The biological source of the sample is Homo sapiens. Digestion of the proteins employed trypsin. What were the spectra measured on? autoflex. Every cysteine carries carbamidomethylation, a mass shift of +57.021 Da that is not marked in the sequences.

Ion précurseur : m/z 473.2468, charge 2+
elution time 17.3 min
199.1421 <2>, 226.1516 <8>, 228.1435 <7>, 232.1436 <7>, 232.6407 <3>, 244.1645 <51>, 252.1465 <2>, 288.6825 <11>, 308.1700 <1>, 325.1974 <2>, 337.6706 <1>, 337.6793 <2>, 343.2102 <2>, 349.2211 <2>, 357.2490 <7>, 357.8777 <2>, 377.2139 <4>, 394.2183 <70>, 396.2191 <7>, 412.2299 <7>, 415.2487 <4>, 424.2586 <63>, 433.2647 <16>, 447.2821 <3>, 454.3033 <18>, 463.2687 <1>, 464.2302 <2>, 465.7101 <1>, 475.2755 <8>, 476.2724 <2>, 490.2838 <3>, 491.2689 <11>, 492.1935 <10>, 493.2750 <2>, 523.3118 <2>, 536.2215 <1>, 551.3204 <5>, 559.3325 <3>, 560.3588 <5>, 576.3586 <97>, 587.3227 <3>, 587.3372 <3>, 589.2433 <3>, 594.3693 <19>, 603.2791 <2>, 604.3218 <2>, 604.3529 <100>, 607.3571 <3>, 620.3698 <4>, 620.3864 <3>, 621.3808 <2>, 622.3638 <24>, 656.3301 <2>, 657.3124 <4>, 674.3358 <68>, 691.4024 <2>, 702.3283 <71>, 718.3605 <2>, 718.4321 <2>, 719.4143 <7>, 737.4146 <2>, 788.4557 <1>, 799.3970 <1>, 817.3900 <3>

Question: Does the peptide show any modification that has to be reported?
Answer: Yes. To be listed: phosphorylation on S4.

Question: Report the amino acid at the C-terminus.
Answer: Lysine, i.e. K.

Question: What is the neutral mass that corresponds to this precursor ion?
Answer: M = (m/z − 1.00728) × 2 = 944.479 Da.

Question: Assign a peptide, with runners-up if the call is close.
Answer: RAPS(+79.97)PLPK (prob. 0.99)

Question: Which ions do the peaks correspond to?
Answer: b2 = 228.1435, y2 = 244.1645, b3-NH3 = 308.1700, b3 = 325.1974, y3 = 357.2490, b4-H3PO4 = 394.2183, parent-H3PO4++ = 424.2586, y4 = 454.3033, b5-H3PO4 = 491.2689, b4 = 492.1935, b5 = 589.2433, y5-H2O = 603.2791, b6-H3PO4 = 604.3529, y6-H3PO4 = 620.3698, a6 = 674.3358, y7-H3PO4 = 691.4024, b6 = 702.3283, y6 = 718.3605, b7 = 799.3970